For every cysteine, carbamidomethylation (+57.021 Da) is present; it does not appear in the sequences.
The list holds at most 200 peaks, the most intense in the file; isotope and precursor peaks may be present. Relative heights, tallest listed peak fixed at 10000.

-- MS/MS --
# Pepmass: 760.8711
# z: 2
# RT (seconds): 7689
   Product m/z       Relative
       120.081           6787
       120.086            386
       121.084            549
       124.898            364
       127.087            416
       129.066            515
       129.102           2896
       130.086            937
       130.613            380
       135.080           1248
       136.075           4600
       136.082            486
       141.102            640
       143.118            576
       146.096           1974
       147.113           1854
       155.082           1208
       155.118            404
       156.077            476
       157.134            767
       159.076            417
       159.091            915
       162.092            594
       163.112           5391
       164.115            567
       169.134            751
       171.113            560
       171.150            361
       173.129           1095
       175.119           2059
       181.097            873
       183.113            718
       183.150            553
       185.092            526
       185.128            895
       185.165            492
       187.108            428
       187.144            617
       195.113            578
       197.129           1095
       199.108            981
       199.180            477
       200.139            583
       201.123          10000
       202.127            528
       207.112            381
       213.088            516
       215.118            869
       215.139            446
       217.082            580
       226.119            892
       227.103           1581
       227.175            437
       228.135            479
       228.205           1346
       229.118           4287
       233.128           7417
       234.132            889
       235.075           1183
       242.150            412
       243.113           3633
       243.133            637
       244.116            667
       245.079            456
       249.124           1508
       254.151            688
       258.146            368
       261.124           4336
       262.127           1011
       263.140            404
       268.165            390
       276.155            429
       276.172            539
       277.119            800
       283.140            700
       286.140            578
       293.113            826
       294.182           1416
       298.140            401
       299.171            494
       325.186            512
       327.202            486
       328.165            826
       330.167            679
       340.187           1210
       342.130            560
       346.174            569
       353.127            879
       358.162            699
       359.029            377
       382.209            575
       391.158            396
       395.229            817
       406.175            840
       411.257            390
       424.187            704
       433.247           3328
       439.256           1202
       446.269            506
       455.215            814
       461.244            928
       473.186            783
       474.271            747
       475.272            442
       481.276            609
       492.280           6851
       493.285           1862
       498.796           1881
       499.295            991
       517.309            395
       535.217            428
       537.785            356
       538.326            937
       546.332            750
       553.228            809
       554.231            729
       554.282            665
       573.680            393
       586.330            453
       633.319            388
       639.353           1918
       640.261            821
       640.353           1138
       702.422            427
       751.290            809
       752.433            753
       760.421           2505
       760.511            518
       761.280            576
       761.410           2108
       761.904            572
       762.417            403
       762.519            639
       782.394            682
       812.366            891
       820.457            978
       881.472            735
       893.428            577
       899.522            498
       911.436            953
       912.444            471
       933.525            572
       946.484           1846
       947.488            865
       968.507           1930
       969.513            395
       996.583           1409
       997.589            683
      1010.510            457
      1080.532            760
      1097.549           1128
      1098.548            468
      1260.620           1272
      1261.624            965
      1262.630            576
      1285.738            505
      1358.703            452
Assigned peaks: 120.081 imm F; 121.084 imm F isotope; 129.102 y1-H2O; 130.086 y1-NH3; 136.075 imm Y; 146.096 a1; 147.113 y1; 233.128 a2; 234.132 a2 isotope; 243.113 b2-H2O; 244.116 b2-H2O isotope; 261.124 b2; 262.127 b2 isotope; 276.172 y2-H2O; 294.182 y2; 328.165 FPT-H2O internal; 330.167 SEL internal; 346.174 FPT internal; 395.229 y3; 406.175 b3-H2O; 424.187 b3; 474.271 y4-H2O; 475.272 y4-H2O isotope; 492.280 y4; 493.285 y4 isotope; 535.217 b4-H2O; 553.228 b4; 639.353 y5; 640.261 b5; 640.353 y5 isotope; 751.290 b6-H2O; 752.433 y6; 881.472 y7; 968.507 y8; 969.513 y8 isotope; 1080.532 y9-NH3; 1097.549 y9; 1098.548 y9 isotope; 1260.620 y10; 1261.624 y10 isotope; 1262.630 y10 2nd isotope
Sequence: (+26)-FSYESELFPTFK, 85%; none of these, 15%
Modified residues: an acetaldehyde adduct on the N-terminus
Error: +2.7 ppm
Intensity explained: 40%
Source protein: Serine/threonine-protein kinase RIO2 (RIOK2, Q9BVS4)
Taxon: Homo sapiens
Neutral mass: 1519.728 Da
Order taken from the database: F1-S2

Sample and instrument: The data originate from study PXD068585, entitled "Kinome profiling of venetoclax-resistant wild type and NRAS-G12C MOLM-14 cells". Sample source (organism): Homo sapiens. Protease used: trypsin. Instrument and fragmentation method: Q Exactive HF, HCD.